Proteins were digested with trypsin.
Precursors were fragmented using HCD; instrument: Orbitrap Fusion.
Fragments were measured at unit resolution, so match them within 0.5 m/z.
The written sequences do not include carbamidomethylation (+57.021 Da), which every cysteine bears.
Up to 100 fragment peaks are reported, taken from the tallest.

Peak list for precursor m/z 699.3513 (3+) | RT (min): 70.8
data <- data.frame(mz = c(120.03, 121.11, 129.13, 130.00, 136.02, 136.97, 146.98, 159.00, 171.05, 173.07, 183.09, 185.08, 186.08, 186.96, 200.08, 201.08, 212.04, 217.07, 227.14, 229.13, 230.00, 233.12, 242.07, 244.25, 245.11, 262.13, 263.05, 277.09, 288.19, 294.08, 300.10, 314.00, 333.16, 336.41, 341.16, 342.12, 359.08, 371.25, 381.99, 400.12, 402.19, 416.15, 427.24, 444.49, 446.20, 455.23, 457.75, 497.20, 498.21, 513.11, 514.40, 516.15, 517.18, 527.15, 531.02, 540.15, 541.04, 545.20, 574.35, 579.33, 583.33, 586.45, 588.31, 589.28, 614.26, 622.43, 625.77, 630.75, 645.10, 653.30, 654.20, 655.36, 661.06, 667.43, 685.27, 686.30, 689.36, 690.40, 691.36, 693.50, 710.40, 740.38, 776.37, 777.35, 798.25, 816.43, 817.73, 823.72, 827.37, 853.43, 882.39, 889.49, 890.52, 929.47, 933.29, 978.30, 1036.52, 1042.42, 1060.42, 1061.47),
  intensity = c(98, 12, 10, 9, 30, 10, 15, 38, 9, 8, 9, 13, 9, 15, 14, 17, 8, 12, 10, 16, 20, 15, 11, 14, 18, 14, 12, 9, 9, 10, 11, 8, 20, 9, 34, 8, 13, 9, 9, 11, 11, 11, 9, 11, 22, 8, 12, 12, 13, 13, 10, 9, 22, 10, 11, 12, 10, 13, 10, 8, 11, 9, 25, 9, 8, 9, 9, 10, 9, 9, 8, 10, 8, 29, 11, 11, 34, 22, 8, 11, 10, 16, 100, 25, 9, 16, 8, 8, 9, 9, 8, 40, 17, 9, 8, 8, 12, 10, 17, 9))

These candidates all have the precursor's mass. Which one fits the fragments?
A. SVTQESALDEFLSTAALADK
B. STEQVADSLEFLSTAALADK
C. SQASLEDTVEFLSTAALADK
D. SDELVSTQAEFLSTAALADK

A, peptide SVTQESALDEFLSTAALADK. The b and y ions that match come to 17 for A, 14 for B, 13 for C and 13 for D.

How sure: 0.99
What each peak is: immonium F 120.03, y1 146.98, a2 159.00, y2-17 245.11, y2 262.13, b3 288.19, y3 333.16, b4 416.15, y4 446.20, y5 or a5 517.18, b5 545.20, y11(2+) 583.33, y6 588.31, y6 13C 589.28, b6-18 614.26, b7-18 685.27, y7 689.36, y8 776.37, y8 13C 777.35, b8 816.43, b17(2+) 882.39, y9 889.49, y9 13C 890.52, y10 1036.52, b10 1060.42, b10 13C 1061.47